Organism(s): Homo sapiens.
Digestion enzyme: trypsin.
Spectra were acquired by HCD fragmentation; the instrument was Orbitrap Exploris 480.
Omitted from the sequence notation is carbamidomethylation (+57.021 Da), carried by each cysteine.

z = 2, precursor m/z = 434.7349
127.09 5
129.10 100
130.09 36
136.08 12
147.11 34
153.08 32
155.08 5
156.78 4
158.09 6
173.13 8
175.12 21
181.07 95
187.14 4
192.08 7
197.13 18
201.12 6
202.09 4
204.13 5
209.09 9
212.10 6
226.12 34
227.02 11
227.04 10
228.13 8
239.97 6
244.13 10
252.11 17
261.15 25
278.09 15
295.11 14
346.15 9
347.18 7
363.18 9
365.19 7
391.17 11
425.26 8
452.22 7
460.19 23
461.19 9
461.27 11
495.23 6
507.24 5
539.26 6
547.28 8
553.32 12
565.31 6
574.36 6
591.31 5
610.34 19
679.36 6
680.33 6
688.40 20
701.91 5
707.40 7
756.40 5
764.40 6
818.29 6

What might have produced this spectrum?
(carb)-HNLSLNK, 0.90

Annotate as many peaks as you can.
129.10  y1-H2O
130.09  y1-NH3
147.11  y1
153.08  a1
181.07  b1
244.13  y2-NH3
261.15  y2
278.09  b2-NH3
295.11  b2
391.17  b3-NH3
461.27  y4
495.23  b4
574.36  y5
688.40  y6

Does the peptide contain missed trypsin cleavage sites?
None present.

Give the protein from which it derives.
Forkhead box protein J3 (FOXJ3, Q9UPW0), residues 128 to 134; number of other genes with the same peptide: 7.